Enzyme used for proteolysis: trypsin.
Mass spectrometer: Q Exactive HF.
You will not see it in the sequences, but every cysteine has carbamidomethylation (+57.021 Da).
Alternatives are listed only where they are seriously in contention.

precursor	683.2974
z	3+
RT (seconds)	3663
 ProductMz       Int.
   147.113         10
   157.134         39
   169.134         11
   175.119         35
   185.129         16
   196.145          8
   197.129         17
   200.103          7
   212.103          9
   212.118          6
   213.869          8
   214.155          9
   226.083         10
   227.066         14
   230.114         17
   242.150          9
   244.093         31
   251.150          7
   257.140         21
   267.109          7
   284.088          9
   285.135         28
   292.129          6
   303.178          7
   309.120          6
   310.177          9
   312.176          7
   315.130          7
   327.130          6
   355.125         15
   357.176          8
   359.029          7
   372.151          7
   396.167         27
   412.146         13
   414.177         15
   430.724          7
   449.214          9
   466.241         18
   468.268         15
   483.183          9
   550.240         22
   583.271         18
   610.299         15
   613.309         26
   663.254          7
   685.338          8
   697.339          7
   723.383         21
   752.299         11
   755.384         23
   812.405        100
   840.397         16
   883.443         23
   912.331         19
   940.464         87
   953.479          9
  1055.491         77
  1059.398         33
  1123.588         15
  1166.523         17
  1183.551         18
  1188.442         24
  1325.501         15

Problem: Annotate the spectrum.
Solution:
m/z 175.119: y1
m/z 257.140: a2
m/z 267.109: y4-NH3++
m/z 285.135: b2
m/z 396.167: b3-H2O
m/z 414.177: b3
m/z 430.724: b7++
m/z 550.240: y4
m/z 610.299: b5
m/z 663.254: y10++
m/z 723.383: b6
m/z 752.299: y6
m/z 912.331: y7
m/z 1059.398: y8
m/z 1188.442: y9
m/z 1325.501: y10

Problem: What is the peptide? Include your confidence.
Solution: HFEPVIHEFCSDCQSR (0.99)

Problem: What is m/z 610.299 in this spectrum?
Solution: The peak at m/z 610.299 is b5: the first 5 residues (HFEPV), charge 1+.